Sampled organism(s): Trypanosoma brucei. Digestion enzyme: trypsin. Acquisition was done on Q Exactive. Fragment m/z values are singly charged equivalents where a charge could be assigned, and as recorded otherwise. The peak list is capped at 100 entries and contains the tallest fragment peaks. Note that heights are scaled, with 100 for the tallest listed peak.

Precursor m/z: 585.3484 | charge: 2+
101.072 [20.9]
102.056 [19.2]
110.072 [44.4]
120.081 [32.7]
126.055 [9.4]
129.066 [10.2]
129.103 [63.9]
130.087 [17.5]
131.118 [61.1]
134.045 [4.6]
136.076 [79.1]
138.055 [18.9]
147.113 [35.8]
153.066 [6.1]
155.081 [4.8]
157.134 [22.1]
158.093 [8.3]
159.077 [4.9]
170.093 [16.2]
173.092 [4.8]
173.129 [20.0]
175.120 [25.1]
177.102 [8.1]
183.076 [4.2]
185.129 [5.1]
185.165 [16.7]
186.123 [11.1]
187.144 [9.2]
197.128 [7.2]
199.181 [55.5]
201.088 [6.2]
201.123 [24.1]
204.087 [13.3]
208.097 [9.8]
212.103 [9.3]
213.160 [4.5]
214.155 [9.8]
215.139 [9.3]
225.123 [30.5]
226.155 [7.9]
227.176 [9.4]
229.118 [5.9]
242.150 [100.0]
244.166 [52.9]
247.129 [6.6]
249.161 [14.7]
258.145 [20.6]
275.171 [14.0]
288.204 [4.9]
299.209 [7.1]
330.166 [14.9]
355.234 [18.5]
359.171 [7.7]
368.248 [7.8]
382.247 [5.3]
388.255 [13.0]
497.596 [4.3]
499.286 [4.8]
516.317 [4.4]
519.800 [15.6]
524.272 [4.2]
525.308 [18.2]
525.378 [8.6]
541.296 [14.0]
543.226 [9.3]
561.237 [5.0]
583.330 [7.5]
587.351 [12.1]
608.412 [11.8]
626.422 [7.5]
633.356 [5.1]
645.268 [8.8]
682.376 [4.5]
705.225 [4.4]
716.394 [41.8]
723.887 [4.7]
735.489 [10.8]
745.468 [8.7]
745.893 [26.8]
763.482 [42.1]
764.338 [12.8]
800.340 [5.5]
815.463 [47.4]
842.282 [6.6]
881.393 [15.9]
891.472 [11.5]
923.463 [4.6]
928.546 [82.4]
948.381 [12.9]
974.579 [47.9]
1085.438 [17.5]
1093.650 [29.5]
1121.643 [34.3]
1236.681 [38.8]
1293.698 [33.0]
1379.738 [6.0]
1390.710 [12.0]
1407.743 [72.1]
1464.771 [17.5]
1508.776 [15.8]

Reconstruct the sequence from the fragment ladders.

Since the precursor at m/z 585.3484 has charge 2+, its neutral mass is 1168.682 Da.

y series, read from the C-terminus, beginning at water plus a proton (19.018):
y1 147.113: +128.095 = K
y2 275.171: +128.058 = Q
y3 388.255: +113.084 = L/I
y4 516.317: +128.062 = Q
y5 587.351: +71.034 = A
y6 716.394: +129.043 = E
y7 815.463: +99.069 = V
y8 928.546: +113.083 = L/I
Remainder from the last y ion to MH+: 241.14 = maybe L/I + Q; order not shown

b series, read from the N-terminus, beginning at a proton (1.007):
b2 242.150: +241.143 = maybe L/I + Q; order not shown
b3 355.234: +113.084 = L/I

So far the sequence reads {241.143}LVEAQLQK, with masses in place of the unread parts. L stands for leucine or isoleucine, which have the same mass.

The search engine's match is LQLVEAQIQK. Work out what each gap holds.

LQ weighs 241.143, for the gap of 241.143.
Its calculated mass is 1168.682 Da, and the precursor gives 1168.682.

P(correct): 99%
Ion assignments: 101.072 imm(Q) | 102.056 imm(E) | 129.103 y1-H2O | 130.087 y1-NH3 | 147.113 y1 | 214.155 a2 | 225.123 b2-NH3 | 242.150 b2 | 258.145 y2-NH3 | 275.171 y2 | 355.234 b3 | 388.255 y3 | 499.286 y4-NH3 | 516.317 y4 | 519.800 y9-H2O²⁺ | 587.351 y5 | 716.394 y6 | 815.463 y7 | 928.546 y8